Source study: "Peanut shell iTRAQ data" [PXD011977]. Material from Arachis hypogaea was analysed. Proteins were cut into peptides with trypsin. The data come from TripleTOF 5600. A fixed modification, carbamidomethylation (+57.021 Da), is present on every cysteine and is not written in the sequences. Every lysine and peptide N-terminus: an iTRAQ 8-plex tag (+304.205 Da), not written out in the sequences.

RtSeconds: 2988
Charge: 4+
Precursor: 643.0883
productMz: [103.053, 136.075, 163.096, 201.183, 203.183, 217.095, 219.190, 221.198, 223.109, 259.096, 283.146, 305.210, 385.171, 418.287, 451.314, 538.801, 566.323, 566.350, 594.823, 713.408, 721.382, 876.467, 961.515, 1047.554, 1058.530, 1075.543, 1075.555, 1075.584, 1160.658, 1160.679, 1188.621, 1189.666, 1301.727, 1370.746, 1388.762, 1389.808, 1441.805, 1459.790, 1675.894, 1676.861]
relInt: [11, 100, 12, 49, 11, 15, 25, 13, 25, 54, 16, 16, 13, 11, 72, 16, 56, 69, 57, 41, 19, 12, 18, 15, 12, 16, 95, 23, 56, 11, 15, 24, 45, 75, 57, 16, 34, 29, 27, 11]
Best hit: LEREENLLSAFSYFDK - 0.99
Modifications: only the fixed ones | Molecular formula: C103[13C]14H181N27[15N]2O35 | Monoisotopic mass: 2568.3685 Da | Cleavages seen: 10 of 15 | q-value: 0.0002 | Measured neutral mass: 2568.324 Da
Interpreted peaks:
- immonium Y, 136.075
- b6, 1075.555
- b9-H2O, 1370.746
- y1, 451.314
- b9, 1388.762
- b7^2, 594.823
- b8, 1301.727
- y3, 713.408
- b10, 1459.790
- b12-H2O, 1675.894
- b5, 961.515
- tag ion, 305.210
- b6-NH3, 1058.530
- y4, 876.467
- b12-NH3, 1676.861
- b1, 418.287